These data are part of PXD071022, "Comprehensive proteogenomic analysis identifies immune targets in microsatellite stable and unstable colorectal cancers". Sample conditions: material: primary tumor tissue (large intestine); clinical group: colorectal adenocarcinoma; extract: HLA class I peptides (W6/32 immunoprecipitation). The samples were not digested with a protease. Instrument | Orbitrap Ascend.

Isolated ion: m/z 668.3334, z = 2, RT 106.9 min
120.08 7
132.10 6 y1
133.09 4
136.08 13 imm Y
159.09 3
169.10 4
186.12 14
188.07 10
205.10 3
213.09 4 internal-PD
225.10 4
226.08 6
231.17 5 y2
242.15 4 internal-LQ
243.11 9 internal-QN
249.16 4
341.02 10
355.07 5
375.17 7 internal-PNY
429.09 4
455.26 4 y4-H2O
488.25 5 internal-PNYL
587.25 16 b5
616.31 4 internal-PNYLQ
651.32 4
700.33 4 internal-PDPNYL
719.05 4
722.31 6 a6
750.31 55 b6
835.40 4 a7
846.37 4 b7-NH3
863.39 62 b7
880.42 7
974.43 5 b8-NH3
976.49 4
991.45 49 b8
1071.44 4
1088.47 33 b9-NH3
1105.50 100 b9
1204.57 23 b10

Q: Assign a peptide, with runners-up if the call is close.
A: YPDPNYLQNVL
Estimated confidence: 0.95
Runners-up: none close